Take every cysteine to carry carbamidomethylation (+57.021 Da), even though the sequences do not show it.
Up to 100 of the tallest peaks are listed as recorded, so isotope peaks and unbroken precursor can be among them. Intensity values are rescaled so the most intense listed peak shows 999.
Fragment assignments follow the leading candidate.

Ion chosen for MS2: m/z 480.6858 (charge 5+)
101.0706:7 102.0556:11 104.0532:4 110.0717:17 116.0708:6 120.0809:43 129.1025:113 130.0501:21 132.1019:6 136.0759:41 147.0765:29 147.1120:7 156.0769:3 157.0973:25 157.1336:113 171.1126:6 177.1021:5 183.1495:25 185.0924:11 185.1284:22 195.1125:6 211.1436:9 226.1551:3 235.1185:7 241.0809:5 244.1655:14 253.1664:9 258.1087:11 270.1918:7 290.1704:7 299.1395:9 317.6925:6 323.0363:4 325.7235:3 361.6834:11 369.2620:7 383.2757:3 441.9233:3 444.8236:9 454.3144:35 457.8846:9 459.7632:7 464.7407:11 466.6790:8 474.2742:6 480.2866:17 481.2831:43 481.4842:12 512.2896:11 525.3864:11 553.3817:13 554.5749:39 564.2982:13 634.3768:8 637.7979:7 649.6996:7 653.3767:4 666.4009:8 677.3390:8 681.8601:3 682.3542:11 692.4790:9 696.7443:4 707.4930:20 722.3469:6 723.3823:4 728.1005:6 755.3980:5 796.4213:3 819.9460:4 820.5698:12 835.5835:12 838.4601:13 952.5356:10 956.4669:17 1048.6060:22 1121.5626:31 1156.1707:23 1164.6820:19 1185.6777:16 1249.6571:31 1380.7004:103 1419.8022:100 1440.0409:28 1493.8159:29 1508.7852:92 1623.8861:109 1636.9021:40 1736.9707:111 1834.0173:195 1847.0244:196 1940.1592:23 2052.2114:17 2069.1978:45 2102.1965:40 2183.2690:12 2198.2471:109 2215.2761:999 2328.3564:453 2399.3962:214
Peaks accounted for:
| m/z | ion |
|---|---|
| 147.0765 | y1 |
| 1121.5626 | y9 |
| 1249.6571 | y10 |
| 1380.7004 | y11 |
| 1508.7852 | y12 |
| 1636.9021 | y13 |
| 1847.0244 | y15 |
| 2102.1965 | y17 |
| 2215.2761 | y18 |
| 2328.3564 | y19 |
| 1164.6820 | y19^2+ |
| 185.1284 | b2 |
| 454.3144 | b4 |
| 553.3817 | b5 |
| 325.7235 | b6^2+ |
| 130.0501 | y1-17 |
| 258.1087 | y2-18 |
| 2198.2471 | y18-17 |
| 1156.1707 | y19-17^2+ |
| 157.1336 | a2 |
| 525.3864 | a5 |
| 2399.3962 | p |
| 183.1495 | PL-28 internal |
| 211.1436 | PL internal |
| 270.1918 | IR internal |
| 369.2620 | IRV internal |
| 383.2757 | LIR internal |
| 101.0706 | imm(Q) |
| 102.0556 | imm(E) |
| 104.0532 | imm(M) |
Candidates, best first:
1) ALIRVPLKKMKSIRETMKEQ, 99%
PTMs: none; Molecular formula: C105H191N31O28S2; Theoretical neutral mass: 2398.3916 Da; Bond coverage: 12 of 19; From protein: Gastricsin (Pgc, Q9D7R7); Residues: 17-36; Order not fixed by the main ion series: S12-E19

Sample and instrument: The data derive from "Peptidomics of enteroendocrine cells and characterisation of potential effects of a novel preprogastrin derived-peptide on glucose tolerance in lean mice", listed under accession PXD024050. Taxon: Mus musculus. Undigested sample; no protease applied. Instrument for these spectra: Q Exactive.